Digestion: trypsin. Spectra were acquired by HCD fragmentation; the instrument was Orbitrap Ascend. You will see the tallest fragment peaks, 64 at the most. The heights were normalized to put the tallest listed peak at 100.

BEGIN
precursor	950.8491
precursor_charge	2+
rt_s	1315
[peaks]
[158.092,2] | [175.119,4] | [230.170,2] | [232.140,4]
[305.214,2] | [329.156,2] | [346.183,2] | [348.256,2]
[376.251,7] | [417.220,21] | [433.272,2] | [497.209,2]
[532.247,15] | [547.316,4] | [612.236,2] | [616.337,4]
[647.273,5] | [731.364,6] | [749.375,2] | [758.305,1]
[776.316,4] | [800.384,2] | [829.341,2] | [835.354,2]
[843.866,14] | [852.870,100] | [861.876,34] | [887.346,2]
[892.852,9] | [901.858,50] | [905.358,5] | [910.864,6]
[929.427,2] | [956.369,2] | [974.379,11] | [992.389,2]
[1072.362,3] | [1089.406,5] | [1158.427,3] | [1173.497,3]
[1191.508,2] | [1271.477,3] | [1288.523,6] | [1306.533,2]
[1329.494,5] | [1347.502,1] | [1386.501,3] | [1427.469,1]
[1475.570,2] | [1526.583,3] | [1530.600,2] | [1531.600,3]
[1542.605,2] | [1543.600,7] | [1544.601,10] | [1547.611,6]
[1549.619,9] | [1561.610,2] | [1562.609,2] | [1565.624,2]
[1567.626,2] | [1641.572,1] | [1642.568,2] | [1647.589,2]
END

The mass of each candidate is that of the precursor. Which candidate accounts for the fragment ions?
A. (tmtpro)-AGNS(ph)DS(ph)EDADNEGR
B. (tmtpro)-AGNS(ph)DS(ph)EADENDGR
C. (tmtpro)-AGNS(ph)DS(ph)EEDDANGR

The peptide is (tmtpro)-AGNS(ph)DS(ph)EEDDANGR (C). b and y ions matched: 9 for A, 9 for B and 13 for C.

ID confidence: confident
Peak annotations: precursor-H3PO4^2 901.86, y4 417.22, y5 532.25, y9-H3PO4 974.38, b1 376.25, b5-H3PO4 731.36, y10-H3PO4 1089.41, y6 647.27, y8 905.36, y7 776.32, b3 547.32, b4-H3PO4 616.34, y2 232.14, y1 175.12, y9 1072.36, b9-H3PO4 1271.48, b10-H3PO4 1386.50, b5 829.34, b2 433.27, whole tag 305.21, y3 346.18, a1 348.26, y1-NH3 158.09, y3-NH3 329.16, y8-H2O 887.35, y7-H2O 758.31, y13-H3PO4 1427.47